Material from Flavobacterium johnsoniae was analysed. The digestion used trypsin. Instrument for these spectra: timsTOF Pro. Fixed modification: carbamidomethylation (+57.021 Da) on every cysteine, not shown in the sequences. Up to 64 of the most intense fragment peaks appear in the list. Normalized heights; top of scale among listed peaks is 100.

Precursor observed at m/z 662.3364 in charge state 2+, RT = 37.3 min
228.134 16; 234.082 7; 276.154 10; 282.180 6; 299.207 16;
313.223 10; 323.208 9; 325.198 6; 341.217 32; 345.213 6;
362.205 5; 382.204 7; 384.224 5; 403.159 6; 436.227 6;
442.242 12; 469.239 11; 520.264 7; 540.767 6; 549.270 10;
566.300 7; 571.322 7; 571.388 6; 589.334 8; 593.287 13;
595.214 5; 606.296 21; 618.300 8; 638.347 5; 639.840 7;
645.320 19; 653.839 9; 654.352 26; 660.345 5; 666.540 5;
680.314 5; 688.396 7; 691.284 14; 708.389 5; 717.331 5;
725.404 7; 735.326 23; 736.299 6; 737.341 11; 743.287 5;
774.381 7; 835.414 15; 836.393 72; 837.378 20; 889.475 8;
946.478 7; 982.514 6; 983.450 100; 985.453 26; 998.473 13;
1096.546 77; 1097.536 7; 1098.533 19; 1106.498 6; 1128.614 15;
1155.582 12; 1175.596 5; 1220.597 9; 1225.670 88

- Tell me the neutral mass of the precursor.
  Result 1322.658 Da; calc: (m/z − 1.00728) × 2.

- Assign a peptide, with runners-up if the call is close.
  NLLFTEGCIEK
Assignment confidence: very high
Close rivals: none found

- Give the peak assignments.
  y2 = 276.154, y4 = 549.270, y5 = 606.296, y6 = 735.326, y7 = 836.393, y8 = 983.450, y9 = 1096.546, b2 = 228.134, b3 = 341.217, b5 = 589.334, y6-H2O = 717.331, b3-H2O = 323.208, b5-H2O = 571.322, a3 = 313.223, int LFT = 362.205